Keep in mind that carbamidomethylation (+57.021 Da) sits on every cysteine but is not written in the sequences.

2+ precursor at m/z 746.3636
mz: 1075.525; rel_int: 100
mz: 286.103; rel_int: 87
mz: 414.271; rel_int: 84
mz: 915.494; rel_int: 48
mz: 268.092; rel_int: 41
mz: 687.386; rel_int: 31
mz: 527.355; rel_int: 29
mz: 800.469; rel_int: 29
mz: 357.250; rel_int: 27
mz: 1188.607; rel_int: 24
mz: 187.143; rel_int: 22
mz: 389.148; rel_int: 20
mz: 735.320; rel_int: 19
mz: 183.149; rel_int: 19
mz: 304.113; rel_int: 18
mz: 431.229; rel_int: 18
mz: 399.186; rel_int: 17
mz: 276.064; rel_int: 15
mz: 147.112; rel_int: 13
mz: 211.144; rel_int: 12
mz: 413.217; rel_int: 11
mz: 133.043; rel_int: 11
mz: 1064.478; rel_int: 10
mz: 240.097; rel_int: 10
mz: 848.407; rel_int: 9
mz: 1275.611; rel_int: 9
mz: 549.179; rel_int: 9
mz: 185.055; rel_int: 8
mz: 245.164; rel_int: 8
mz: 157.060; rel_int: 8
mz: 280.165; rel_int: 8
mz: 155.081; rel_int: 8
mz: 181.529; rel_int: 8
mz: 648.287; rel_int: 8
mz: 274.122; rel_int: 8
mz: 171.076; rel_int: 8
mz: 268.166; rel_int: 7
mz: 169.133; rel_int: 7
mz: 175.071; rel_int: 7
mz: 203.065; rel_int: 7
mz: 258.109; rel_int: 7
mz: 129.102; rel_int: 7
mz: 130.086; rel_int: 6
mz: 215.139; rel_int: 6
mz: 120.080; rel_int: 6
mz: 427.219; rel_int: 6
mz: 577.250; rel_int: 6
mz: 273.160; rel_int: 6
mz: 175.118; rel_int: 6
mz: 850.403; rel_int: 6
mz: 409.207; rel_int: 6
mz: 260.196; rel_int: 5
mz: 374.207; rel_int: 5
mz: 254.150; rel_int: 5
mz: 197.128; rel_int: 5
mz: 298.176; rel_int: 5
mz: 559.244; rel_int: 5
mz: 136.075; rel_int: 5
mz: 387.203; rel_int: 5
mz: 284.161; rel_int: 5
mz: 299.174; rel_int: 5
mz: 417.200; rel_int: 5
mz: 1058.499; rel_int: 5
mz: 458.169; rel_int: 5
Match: N(+0.98)STLCDLCIGPLK - almost certain
Mods: deamidation on N1
Calculated monoisotopic mass: 1490.7109 Da
Precursor mass error: +1.2 ppm
Backbone bonds with an ion: 11 of 12
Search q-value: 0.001
Ions assigned: 129.102 is y1-H2O, 130.086 is y1-NH3, 133.043 is imm C(cam), 147.112 is y1, 155.081 is int. GP, 175.071 is a2, 183.149 is int. PL-CO, 185.055 is b2-H2O, 187.143 is int. TL-CO, 197.128 is int. TL-H2O, 203.065 is b2, 211.144 is int. PL, 215.139 is int. TL, 260.196 is y2, 268.166 is int. IGP, 274.122 is int. LC, 276.064 is int. CD, 286.103 is b3-H2O, 304.113 is b3, 357.250 is y3, 387.203 is int. LCI, 389.148 is int. LCD, 399.186 is b4-H2O, 414.271 is y4, 417.200 is b4, 527.355 is y5, 549.179 is int. CDLC, 687.386 is y6, 800.469 is y7, 915.494 is y8, 1058.499 is y9-NH3, 1075.525 is y9, 1188.607 is y10

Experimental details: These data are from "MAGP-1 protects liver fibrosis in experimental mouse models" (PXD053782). Biological source: Mus musculus. The sample: material: liver extracellular matrix scaffold; genotype: wild type (Mfap2+/+ littermate); treatment: carbon tetrachloride (CCl4) injection; time: 8 weeks of CCl4; extract: decellularized insoluble matrix, in-solution digest. The digesting enzyme was trypsin. Instrument = LTQ Orbitrap Elite; fragmentation = HCD.